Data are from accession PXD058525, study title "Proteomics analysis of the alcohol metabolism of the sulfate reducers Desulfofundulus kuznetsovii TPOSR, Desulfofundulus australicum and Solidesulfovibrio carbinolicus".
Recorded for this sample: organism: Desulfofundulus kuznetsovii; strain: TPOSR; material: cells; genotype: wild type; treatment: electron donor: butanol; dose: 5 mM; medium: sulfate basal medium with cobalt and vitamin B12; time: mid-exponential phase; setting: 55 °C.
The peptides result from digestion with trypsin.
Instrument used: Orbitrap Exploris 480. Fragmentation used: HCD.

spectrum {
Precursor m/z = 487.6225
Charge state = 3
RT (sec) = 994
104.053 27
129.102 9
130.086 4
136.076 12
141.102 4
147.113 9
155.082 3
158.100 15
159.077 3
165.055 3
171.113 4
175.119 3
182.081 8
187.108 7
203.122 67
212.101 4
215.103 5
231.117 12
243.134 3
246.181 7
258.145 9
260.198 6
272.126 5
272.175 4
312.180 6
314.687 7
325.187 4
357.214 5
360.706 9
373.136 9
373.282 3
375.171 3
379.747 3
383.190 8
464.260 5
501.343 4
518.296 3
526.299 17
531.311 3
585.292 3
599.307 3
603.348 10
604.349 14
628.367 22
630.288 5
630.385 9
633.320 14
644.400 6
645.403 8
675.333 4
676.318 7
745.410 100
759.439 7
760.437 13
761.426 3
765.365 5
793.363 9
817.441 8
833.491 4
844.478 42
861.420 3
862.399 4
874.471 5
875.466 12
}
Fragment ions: 147.113 is y1 | 246.181 is y2 | 531.311 is y5 | 628.367 is y6 | 314.687 is y6^2+ | 526.299 is b6 | 312.180 is b7^2+ | 360.706 is b8^2+ | 833.491 is b9 | 129.102 is y1-H2O | 130.086 is y1-NH3 | 357.214 is y3-H2O
Best match: KPGSVGPPIPGVEVK [fairly high]
Chemical formula: C67H113N17O19
Monoisotopic mass: 1459.8399 Da
Precursor mass error: +4.0 ppm
Explained intensity: 16%
Backbone bonds with an ion: 7 of 14
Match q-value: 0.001
From protein: Long-chain acyl-CoA synthetase (SAMN02745219_00613, A0A1M6CA25)
Location: 326-340